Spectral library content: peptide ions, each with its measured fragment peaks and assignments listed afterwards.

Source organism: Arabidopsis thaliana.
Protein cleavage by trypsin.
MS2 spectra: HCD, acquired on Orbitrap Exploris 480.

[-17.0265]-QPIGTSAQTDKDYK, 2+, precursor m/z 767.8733
129.102 77 y1-H2O
130.086 35 y1-NH3
131.081 14 internal GT-CO
136.076 44 Imm-Y
147.113 83 y1
159.077 21 internal GT
171.113 21 internal IG
172.072 13
175.119 35
181.097 39 a2
186.683 13
209.092 43 b2
244.132 17
254.149 27
294.182 35 a3
310.115 21
310.177 100 y2
322.177 13 b3
379.197 39 b4
425.202 16 y3
434.237 18
452.247 14 a5
455.234 13
462.233 37 b5-H2O
480.244 43 b5
528.761 14
531.260 18
538.222 26
549.269 21 b6-H2O
549.766 27
553.301 28 y4
564.533 16
579.775 14
598.295 36
598.788 22
607.791 29
703.320 17
705.375 16
715.281 12
746.330 19
750.361 20
751.328 45
752.348 14 y6-NH3
759.375 34
759.855 14
770.373 31
774.348 20
880.412 19 y7-NH3
898.439 29
968.468 27 y8
969.469 41
1000.525 20
1039.485 13
1055.490 44 y9
1056.506 95
1129.556 44
1157.542 27
1195.580 20
1208.564 20
1213.569 14 y11
1214.573 39
1225.594 19
1226.577 46
1228.615 16
Probability correct: 99%